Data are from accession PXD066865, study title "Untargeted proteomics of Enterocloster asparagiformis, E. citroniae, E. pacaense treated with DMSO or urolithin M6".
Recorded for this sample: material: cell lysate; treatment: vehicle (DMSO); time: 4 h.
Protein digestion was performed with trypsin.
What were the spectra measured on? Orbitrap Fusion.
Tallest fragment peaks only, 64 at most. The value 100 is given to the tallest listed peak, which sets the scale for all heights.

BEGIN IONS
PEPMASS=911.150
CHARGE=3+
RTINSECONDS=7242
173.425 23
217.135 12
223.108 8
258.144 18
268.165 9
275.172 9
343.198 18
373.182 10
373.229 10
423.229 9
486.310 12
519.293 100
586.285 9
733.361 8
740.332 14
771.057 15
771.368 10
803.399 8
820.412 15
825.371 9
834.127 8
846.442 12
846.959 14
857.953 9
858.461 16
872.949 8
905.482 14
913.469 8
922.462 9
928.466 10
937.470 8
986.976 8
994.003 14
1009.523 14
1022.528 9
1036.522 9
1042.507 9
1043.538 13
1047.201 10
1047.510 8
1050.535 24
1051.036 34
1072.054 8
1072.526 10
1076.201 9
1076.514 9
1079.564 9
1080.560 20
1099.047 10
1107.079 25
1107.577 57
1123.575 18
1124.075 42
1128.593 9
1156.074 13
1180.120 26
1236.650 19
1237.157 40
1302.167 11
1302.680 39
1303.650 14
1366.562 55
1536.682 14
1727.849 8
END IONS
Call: KMILSDTVEQREEALNELIPFQK (confidence 90%)
Mods: none | Molecular formula: C120H199N31O39S | Calculated mass: 2730.4262 Da | Share of listed intensity explained: 49% | Bonds covered: 10 of 22 | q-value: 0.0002 | From protein: Pyruvate, phosphate dikinase (ppdK, C0CX47) | Protein's organism: [Clostridium] asparagiforme | Precursor neutral mass: 2730.428 Da
Fragment assignments:
m/z 258.144: y2-NH3
m/z 275.172: y2
m/z 373.229: b3
m/z 486.310: b4
m/z 519.293: y4
m/z 857.953: y14++
m/z 858.461: y14++ M+1
m/z 905.482: p-NH3+++
m/z 913.469: y15-H2O++
m/z 994.003: b17++
m/z 1022.528: y17++
m/z 1050.535: b18++
m/z 1051.036: b18++ M+1
m/z 1107.079: b19++
m/z 1107.577: b19++ M+1
m/z 1123.575: y19++
m/z 1124.075: y19++ M+1
m/z 1180.120: y20++
m/z 1236.650: y21++
m/z 1237.157: y21++ M+1
m/z 1302.167: y22++